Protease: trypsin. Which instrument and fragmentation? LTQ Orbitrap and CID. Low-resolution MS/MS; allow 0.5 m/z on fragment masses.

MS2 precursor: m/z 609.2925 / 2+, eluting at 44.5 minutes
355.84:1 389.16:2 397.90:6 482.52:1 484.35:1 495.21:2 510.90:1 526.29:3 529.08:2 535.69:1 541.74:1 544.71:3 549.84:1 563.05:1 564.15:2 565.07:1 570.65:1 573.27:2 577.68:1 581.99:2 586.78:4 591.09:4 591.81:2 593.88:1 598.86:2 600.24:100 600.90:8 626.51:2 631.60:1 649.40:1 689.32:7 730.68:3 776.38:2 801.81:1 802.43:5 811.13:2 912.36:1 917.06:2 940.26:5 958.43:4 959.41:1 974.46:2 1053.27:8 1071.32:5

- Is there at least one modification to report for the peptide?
  Modifications to report: none.

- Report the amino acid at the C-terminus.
  The residue is lysine (K).

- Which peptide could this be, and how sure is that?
  EGNDLYHELK - confident

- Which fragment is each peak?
  389.16 y3 | 397.90 b4-H2O | 526.29 y4 | 544.71 y9++ | 600.24 parent-H2O++ | 689.32 y5 | 802.43 y6 | 940.26 b8-H2O | 958.43 b8 | 959.41 b8 isotope | 1053.27 b9-H2O

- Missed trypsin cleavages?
  None.

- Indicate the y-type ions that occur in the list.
  y3, y4, y5, y6 and y9.

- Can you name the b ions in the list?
  b8.

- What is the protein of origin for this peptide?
  ATP synthase subunit beta (atpD, A0ABQ0ECE4), residues 192 to 201.